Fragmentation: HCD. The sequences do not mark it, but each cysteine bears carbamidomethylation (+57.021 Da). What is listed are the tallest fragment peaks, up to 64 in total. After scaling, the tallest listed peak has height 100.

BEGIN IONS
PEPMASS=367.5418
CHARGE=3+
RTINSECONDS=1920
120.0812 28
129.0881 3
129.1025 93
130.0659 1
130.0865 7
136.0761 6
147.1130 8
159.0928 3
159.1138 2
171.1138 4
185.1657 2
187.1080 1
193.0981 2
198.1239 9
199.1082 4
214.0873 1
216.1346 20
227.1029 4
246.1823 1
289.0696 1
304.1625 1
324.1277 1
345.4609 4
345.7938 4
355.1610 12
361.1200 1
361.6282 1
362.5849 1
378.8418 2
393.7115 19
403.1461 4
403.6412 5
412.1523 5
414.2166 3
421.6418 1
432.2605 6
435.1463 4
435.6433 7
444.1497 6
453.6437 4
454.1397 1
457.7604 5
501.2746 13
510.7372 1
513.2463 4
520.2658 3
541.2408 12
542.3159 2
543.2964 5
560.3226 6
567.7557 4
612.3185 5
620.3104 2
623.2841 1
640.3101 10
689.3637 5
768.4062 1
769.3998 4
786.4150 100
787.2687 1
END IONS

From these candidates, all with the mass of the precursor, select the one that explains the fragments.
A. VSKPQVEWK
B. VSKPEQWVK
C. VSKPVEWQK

(B)
Matching b and y ions: 7 for A, 10 for B and 7 for C.

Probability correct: 99%
Marked peaks:
y6	786.4150
y1-18	129.1025
y6^2	393.7115
y8^2	501.2746
PEQ internal	355.1610
PEQW internal	541.2408
PEQWV internal	640.3101
y1	147.1130
y1-17	130.0865
y4	560.3226
y3	432.2605
y7^2	457.7604
y5	689.3637
y4-17	543.2964
QWV internal	414.2166
imm. W	159.0928
a2	159.1138
y6-18	768.4062
y2	246.1823
b2	187.1080